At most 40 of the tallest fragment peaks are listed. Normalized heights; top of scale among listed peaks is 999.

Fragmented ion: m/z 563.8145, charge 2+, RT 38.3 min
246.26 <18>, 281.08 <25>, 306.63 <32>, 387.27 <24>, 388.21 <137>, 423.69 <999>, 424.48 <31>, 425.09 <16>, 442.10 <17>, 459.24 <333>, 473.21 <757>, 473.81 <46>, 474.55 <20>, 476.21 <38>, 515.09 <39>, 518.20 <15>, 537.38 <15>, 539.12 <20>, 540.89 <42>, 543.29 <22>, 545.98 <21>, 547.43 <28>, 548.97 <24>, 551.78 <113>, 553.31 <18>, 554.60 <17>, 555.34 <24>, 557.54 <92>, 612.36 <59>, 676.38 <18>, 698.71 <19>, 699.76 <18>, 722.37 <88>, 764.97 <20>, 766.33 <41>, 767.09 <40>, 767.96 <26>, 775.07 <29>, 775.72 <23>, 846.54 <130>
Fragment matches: 281.08 y2; 515.09 y4; 612.36 b3; 388.21 b4(2+); 846.54 b5; 423.69 b5(2+); 473.21 b6(2+)
Ranking:
- [+304.2071]-HVAYAVY (almost certain)
Modified residues: a TMTpro tag on the N-terminus; Theoretical neutral mass: 1125.6143 Da; Explained intensity: 61%; Neutral mass: 1125.614 Da; Specificity: one end was not made by the enzyme

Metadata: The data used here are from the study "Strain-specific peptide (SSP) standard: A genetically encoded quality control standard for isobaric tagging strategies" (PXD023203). organism=Mus musculus. Sample details: material: liver; mixed channels: liver from 8 mouse strains (129S1/SvImJ, A/J, C57BL/6J, CAST/EiJ, NOD/ShiLtJ, NZO/HlLtJ, PWK/PhJ, WSB/EiJ). Digestion protease: trypsin. Precursors were fragmented using CID; instrument: Orbitrap Eclipse. Fragments were measured at unit resolution, so match them within 0.5 m/z.